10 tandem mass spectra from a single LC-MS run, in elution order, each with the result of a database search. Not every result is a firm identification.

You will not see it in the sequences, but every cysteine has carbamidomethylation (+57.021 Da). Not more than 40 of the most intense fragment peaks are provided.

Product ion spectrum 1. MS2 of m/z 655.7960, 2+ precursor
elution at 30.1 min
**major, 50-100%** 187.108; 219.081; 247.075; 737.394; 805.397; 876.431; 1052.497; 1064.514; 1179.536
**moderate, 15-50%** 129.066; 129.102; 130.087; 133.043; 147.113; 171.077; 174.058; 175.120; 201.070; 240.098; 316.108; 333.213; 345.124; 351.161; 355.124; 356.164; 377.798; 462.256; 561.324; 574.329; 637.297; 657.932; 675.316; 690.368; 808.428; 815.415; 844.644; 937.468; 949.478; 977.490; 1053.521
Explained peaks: {"y1": 147.113, "y3": 333.213, "y4": 462.256, "y5": 561.324, "y6": 690.368, "y7": 805.397, "y8": 876.431, "y10": 1064.514, "y11": 1179.536, "b2": 247.075, "y1-18": 129.102, "y1-17": 130.087, "a2": 219.081, "int. SV": 187.108}
First choice: MDSTAN[+0.9840]EVESVK (prob. 99%)

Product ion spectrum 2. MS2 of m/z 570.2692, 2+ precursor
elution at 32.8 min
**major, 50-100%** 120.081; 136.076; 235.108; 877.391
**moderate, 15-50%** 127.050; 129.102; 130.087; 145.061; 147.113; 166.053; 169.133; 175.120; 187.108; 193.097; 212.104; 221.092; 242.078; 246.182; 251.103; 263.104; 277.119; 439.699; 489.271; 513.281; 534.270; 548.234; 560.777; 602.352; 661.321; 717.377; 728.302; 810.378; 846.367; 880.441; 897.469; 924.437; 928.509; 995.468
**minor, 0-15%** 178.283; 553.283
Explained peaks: {"y1": 147.113, "y2": 246.182, "y4": 489.271, "y5": 602.352, "y6": 717.377, "y7": 880.441, "y8": 995.468, "b2": 145.061, "y1-18": 129.102, "y1-17": 130.087, "b2-18": 127.050, "b3-18": 242.078, "immonium Y": 136.076}
First choice: GSDYN[+0.9840]LNEVK (prob. 99%)

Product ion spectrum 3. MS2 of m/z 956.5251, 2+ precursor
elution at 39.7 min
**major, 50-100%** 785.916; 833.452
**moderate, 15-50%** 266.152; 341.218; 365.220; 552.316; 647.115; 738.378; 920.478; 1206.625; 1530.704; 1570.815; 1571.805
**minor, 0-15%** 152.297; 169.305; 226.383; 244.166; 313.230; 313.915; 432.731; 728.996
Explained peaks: {"y2": 244.166, "y6": 552.316, "y9": 833.452, "y10": 920.478, "y17^2": 785.916, "b3": 341.218, "b17": 1570.815, "int. PPA": 266.152, "int. PPAV": 365.220}
First choice: VLQPPAVSQASPPSPGGPPK as its M+1 isotope (prob. 90%)

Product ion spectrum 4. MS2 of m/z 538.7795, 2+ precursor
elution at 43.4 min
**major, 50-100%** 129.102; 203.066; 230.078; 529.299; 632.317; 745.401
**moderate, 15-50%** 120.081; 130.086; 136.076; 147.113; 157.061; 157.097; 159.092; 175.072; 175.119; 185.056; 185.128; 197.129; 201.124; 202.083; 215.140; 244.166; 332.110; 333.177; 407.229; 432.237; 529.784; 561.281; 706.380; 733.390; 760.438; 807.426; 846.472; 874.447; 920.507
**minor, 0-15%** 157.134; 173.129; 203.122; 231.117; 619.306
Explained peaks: {"y1": 147.113, "y3": 333.177, "y5": 529.299, "y7": 733.390, "y8": 846.472, "b2": 230.078, "y1-18": 129.102, "y1-17": 130.086, "a2": 202.083, "immonium F": 120.081}
First choice: DNLGFPVADK as its M+1 isotope (prob. 99%)

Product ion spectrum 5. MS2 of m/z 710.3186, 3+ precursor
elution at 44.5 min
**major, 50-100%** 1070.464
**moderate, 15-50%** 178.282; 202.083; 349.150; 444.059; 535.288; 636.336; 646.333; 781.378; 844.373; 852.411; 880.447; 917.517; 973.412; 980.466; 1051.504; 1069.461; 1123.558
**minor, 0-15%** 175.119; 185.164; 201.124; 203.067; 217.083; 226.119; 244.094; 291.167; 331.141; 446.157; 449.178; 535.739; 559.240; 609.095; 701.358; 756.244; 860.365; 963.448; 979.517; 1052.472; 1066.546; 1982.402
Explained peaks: {"y3": 291.167, "y5": 535.288, "y6": 636.336, "y8": 852.411, "y9": 980.466, "y10": 1051.504, "b2": 203.067, "b4": 446.157, "b5": 559.240, "y9-17": 963.448}
First choice: DSENIVSM[+15.9949]N[+0.9840]AAQSETPFGSK (prob. 85%)

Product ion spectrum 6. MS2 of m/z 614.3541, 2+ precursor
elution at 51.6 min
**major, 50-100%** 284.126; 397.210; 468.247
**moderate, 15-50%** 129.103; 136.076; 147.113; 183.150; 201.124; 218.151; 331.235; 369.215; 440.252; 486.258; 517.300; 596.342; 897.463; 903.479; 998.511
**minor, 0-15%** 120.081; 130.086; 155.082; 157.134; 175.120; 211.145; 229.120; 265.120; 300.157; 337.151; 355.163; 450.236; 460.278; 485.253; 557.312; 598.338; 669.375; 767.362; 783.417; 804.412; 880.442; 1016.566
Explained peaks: {"y1": 147.113, "y7": 804.412, "y8": 903.479, "y9": 1016.566, "y10^2": 557.312, "b2": 211.145, "y1-18": 129.103, "y1-17": 130.086, "a2": 183.150}
First choice: LPIVEDVNSLK as its M+1 isotope (prob. 90%)

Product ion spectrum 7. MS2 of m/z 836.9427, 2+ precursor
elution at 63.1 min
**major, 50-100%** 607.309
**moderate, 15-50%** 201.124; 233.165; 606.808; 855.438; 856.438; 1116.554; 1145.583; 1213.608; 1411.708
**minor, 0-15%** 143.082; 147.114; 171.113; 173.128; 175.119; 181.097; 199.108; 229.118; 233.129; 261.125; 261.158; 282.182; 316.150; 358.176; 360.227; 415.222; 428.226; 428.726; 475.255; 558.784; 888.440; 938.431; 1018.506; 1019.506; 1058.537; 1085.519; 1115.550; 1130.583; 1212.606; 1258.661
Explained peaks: {"y1": 147.114, "y4": 360.227, "y5": 475.255, "y9": 888.440, "y11": 1058.537, "y12": 1145.583, "y13": 1258.661, "b2": 201.124, "b4": 415.222, "b3-18": 282.182, "a2": 173.128}
First choice: VTVDLSGINN[+0.9840]ALDAAAK (prob. 50%); alternatively VTVDLSGIN[+0.9840]NALDAAAK (prob. 45%)

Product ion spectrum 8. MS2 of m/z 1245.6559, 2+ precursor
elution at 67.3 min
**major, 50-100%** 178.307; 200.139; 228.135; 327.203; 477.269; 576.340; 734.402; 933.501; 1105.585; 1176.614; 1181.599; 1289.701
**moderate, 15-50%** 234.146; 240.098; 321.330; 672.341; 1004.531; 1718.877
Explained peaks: {"y2": 234.146, "y5": 477.269, "y6": 576.340, "y8": 734.402, "y10": 933.501, "y11": 1004.531, "y18": 1718.877, "b2": 228.135, "b3": 327.203, "a2": 200.139}
First choice: NLVSSAQATQDVLASAAQSAVGSVSK as its M+1 isotope (prob. 90%)

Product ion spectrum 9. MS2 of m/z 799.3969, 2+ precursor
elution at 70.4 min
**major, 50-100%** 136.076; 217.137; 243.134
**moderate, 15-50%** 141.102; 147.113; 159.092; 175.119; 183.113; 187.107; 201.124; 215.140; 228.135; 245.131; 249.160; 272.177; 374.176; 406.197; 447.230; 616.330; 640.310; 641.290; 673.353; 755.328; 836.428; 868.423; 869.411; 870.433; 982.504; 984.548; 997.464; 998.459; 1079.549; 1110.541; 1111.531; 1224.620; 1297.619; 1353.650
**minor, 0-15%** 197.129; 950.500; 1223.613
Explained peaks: no assignments
First choice: no peptide assigned

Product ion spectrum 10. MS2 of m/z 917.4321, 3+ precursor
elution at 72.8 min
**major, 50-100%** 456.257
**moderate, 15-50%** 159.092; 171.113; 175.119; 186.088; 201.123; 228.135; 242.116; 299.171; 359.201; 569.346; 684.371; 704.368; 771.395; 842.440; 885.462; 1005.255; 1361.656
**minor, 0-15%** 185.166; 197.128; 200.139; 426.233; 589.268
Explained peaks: {"y1": 175.119, "y3": 359.201, "y4": 456.257, "y5": 569.346, "y6": 684.371, "y7": 771.395, "y8": 842.440, "b2": 186.088, "b3": 299.171, "int. VA": 171.113, "int. LS": 201.123}
First choice: NALSEVLEEYGSEEEEVASDLPPSR as its M+1 isotope (prob. 90%)

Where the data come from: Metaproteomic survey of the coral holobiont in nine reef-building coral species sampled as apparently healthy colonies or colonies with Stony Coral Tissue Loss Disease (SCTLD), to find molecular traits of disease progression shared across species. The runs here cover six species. Conditions of this sample: organism: Diploria labyrinthiformis; material: coral nubbin (tissue with skeleton). Enzyme: trypsin. Instrument used: Orbitrap Fusion Lumos.